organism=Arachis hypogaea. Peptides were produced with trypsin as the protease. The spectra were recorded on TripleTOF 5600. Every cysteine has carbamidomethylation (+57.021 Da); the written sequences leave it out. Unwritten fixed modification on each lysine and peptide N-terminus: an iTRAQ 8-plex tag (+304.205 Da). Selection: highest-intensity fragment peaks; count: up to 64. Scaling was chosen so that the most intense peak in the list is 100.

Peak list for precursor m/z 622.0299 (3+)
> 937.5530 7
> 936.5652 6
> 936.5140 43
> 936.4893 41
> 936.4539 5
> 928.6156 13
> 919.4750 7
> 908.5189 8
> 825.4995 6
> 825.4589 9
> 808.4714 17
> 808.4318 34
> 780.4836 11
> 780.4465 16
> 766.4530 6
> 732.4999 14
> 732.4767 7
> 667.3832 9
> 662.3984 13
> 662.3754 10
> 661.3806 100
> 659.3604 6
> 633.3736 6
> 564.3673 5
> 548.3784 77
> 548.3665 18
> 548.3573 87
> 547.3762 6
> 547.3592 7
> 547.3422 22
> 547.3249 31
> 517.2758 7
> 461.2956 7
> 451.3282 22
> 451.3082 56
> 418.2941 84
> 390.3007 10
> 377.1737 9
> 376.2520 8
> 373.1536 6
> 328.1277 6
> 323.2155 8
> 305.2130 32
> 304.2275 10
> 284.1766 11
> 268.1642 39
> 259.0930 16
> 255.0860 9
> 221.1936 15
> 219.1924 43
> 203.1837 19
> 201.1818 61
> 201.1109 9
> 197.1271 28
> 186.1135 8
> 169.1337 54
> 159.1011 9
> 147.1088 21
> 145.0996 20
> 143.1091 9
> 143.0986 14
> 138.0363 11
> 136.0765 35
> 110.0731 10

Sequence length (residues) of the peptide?
Residue count: 11.

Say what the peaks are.
268.1642 int PVA, 305.2130 intact tag, 390.3007 a1, 418.2941 b1, 547.3422 b2, 548.3665 y2, 661.3806 b3, 732.4999 y4, 908.5189 a5, 919.4750 b5-NH3, 928.6156 y6, 936.5140 b5

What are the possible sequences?
IENFQPVALPK
Match probability: 0.99

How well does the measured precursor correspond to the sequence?
Taking 622.0433 as the calculated m/z, the error equals -21.5 ppm.

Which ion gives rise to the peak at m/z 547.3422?
The peak at m/z 547.3422 is b2: the first 2 residues (IE), charge 1+.

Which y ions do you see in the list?
y2, y4 and y6.

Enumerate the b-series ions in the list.
b1, b2, b3 and b5.